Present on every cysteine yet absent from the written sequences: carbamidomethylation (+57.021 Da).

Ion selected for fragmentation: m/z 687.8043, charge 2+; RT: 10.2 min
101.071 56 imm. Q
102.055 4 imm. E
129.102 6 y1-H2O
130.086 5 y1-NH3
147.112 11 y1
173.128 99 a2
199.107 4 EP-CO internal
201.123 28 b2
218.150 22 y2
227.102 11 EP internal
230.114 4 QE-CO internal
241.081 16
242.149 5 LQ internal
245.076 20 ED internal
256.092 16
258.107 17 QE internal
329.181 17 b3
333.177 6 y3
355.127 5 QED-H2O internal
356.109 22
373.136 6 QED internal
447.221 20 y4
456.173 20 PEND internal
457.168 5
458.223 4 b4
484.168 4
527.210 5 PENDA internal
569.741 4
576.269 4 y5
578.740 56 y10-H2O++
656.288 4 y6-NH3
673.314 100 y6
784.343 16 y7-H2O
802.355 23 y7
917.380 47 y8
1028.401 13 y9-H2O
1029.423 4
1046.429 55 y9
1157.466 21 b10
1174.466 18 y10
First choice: SLQEDEPENDAK
Certainty: confident, 99%
Mods: none
Chemical formula: C55H87N15O26
Theoretical neutral mass: 1373.5947 Da
Species: Homo sapiens
Precursor neutral mass: 1373.594 Da
Order not shown by the fragments: S1-L2

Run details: Sample origin: Homo sapiens. Experimental condition: method: Q Exactive, LC-MS/MS. Frag. method: HCD.